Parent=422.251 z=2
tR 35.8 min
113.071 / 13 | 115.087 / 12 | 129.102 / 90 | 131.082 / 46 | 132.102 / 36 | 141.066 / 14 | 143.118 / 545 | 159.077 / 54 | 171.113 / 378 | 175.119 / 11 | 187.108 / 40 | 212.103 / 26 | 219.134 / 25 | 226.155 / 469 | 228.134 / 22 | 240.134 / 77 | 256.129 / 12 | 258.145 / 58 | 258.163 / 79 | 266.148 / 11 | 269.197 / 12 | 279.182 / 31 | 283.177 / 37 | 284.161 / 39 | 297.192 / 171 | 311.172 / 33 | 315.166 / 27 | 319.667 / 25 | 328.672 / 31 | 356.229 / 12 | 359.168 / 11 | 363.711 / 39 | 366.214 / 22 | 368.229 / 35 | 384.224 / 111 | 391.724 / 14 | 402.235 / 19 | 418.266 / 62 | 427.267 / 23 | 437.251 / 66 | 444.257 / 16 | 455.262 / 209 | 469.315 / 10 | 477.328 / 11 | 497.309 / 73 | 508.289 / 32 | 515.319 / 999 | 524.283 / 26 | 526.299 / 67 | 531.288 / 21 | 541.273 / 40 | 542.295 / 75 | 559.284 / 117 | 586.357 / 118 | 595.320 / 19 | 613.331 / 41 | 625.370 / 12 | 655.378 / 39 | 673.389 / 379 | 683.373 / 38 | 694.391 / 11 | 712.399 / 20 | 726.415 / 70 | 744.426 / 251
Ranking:
1. VASAPKASL	very high
Modified residues: none | Molecular formula: C37H66N10O12 | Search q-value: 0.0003 | Measured neutral mass: 842.487 Da | Order not shown by the fragments: K6-A7
Annotation: 515.32 is y5, 143.12 is a2, 226.16 is internal PK, 673.39 is y7, 171.11 is b2, 744.43 is y8, 297.19 is internal APK, 586.36 is y6, 384.22 is internal SAPK, 258.16 is y5++, 240.13 is b3-H2O, 497.31 is y5-H2O, 726.42 is y8-H2O, 418.27 is y4, 258.15 is b3, 159.08 is internal AS, 131.08 is internal AS-CO, 655.38 is y7-H2O, 363.71 is y8-H2O++, 132.10 is y1, 368.23 is internal APKA, 311.17 is b4-H2O, 219.13 is y2, 712.40 is b8, 141.07 is internal AS-H2O, 256.13 is internal SAP, 625.37 is b7, 694.39 is b8-H2O

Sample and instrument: The sample was taken from Homo sapiens. Recorded for this sample: extract: HLA-I bound peptides (immunoprecipitation). No enzymatic digestion preceded the measurement of these peptides. These are HCD spectra acquired on Orbitrap Fusion Lumos.